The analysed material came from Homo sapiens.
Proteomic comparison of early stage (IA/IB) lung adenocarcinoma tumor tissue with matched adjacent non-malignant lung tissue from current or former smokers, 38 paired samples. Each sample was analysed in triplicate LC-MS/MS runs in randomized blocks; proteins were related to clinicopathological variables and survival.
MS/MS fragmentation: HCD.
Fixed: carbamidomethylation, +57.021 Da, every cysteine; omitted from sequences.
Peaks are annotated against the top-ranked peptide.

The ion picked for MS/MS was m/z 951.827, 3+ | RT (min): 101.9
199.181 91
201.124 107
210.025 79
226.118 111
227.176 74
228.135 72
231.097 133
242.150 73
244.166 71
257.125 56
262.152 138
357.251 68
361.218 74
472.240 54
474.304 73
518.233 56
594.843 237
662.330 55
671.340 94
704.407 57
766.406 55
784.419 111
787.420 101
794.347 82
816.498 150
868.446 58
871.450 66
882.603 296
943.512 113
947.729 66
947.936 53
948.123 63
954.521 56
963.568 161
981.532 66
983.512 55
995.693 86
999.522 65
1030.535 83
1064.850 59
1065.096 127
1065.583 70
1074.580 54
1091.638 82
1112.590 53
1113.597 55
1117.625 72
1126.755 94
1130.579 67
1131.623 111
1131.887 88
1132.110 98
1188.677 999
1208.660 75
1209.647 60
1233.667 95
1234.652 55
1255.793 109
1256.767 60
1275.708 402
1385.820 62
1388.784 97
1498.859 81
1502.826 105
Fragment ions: 262.152 = y2 +SR, 361.218 = y3 +V, 474.304 = y4 +L, 816.498 = y7 +TQL, 963.568 = y8 +F, 1091.638 = y9 +Q, 1188.677 = y10 +P, 594.843 = y10++, 1275.708 = y11 +S, 1388.784 = y12 +L, 1502.826 = y13 +N, 231.097 = b2 +TE, 472.240 = b4 +LQ, 671.340 = b6 +QA, 784.419 = b7 +L, 871.450 = b8 +S, 999.522 = b9 +Q, 1074.580 = y9-NH3, 766.406 = b7-H2O, 199.181 = internal-LL-CO, 201.124 = internal-LS, 226.118 = internal-PQ, 227.176 = internal-LL, 228.135 = internal-NL, 242.150 = internal-LQ, 257.125 = internal-QQ
Top hit: TELQQALSQMGYNLSPQFTQLLVSR via the M+1 peak [probable, 90%]
Elemental formula: C125H202N34O40S; Calculated mass: 2851.4538 Da; Share of listed intensity explained: 55%; Bonds covered: 16 of 24; Protein's organism: Homo sapiens; Neutral mass: 2852.459 Da (M+1 peak); Order not shown by the fragments: T1-E2, L3-Q4, Q5-A6, M10-Y12, T19-L21, S24-R25